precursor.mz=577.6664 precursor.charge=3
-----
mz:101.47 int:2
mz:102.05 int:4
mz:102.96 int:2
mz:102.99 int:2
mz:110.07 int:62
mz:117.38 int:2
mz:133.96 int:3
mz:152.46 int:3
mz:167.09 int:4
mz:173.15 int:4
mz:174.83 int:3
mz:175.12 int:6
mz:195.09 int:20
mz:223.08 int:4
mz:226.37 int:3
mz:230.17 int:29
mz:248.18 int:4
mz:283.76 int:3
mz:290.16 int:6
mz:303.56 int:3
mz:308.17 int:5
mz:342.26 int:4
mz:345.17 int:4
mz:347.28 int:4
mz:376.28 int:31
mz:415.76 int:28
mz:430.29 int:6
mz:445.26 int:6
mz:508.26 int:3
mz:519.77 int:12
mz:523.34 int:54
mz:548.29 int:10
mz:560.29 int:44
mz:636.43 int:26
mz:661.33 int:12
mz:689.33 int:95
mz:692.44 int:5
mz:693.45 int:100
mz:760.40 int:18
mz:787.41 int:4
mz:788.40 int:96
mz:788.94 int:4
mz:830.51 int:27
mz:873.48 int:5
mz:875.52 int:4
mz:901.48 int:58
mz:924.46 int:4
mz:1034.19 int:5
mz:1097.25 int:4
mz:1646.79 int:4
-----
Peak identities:
y(1) +K[+229.1629]	376.28
y(2) +F	523.34
y(3) +I	636.43
y(4) +G	693.45
y(5) +H	830.51
y(5)++	415.76
b(2) +[+229.1629]-TN	445.26
b(3) +D	560.29
b(4) +E	689.33
b(5) +V	788.40
b(6) +I	901.48
b(7)++ +H	519.77
b(8)++ +G	548.29
a(4)	661.33
a(5)	760.40
a(6)	873.48
HG-CO internal	167.09
HG internal	195.09
IHG internal	308.17
imm. E	102.05
imm. H	110.07
whole tag	230.17
Best match: [+229.1629]-TNDEVIHGIFK[+229.1629] - 0.99
Molecular formula: C73[13C]8H129N17[15N]2O22
Calculated mass: 1729.9769 Da
Precursor mass error: +0.3 ppm
Share of listed intensity explained: 88%
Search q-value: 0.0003

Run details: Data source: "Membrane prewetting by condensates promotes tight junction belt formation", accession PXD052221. The sample was prepared from Canis lupus familiaris. Recorded for this sample: strain: MDCK-II. Cleaved with trypsin. Instrument = Orbitrap Fusion Lumos.